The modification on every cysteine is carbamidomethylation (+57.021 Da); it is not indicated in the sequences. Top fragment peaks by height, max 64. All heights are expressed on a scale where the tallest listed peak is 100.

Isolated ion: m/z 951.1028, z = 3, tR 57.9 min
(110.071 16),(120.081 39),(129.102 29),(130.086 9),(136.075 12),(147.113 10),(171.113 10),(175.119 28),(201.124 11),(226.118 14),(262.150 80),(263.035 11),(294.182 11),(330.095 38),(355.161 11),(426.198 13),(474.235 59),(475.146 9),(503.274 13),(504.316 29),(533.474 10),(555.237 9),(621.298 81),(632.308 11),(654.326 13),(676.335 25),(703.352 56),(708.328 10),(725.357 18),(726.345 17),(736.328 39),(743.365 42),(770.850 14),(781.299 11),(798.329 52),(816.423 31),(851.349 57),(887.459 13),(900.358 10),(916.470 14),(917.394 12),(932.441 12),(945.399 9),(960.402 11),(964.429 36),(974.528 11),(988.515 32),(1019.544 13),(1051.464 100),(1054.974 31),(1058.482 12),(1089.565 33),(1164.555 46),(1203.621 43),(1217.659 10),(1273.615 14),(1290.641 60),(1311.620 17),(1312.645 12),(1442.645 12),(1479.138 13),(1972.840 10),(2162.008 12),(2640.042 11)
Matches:
1. ANGVASSGVPQEAENEFLSLDDFPDSR [90%]
Modifications: none
Molecular formula: C121H183N33O47
Precursor mass error: -2.7 ppm
Share of listed intensity explained: 49%
Backbone bonds with an ion: 11 of 26
From protein: Condensin-2 complex subunit H2 (NCAPH2, Q6IBW4)
Protein positions: 102-128
Species: Homo sapiens
Precursor neutral mass: 2850.287 Da
Residues the ladder does not order: A1-V9, P10-E16, P24-D25
Marked peaks:
(110.071 16) ?,(120.081 39) immonium F,(129.102 29) ?,(130.086 9) ?,(136.075 12) ?,(147.113 10) ?,(171.113 10) VA internal,(175.119 28) y1,(201.124 11) LS internal,(226.118 14) PQ internal,(262.150 80) y2,(263.035 11) ?,(294.182 11) ?,(330.095 38) ?,(355.161 11) PQE internal,(426.198 13) PQEA internal,(474.235 59) y4,(475.146 9) ?,(503.274 13) ?,(504.316 29) ?,(533.474 10) ?,(555.237 9) PQEAE internal,(621.298 81) y5,(632.308 11) ?,(654.326 13) ?,(676.335 25) ?,(703.352 56) ?,(708.328 10) ?,(725.357 18) b9-H2O,(726.345 17) b9-NH3,(736.328 39) y6,(743.365 42) b9,(770.850 14) ?,(781.299 11) ?,(798.329 52) ?,(816.423 31) ?,(851.349 57) y7,(887.459 13) ?,(900.358 10) ?,(916.470 14) ?,(917.394 12) ?,(932.441 12) ?,(945.399 9) ?,(960.402 11) ?,(964.429 36) y8,(974.528 11) ?,(988.515 32) ?,(1019.544 13) ?,(1051.464 100) y9,(1054.974 31) y18++,(1058.482 12) ?,(1089.565 33) ?,(1164.555 46) y10,(1203.621 43) ?,(1217.659 10) ?,(1273.615 14) ?,(1290.641 60) ?,(1311.620 17) y11,(1312.645 12) ?,(1442.645 12) ?,(1479.138 13) ?,(1972.840 10) ?,(2162.008 12) ?,(2640.042 11) ?

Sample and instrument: Sample: Homo sapiens. Enzyme: trypsin. Ion dissociation was performed by HCD.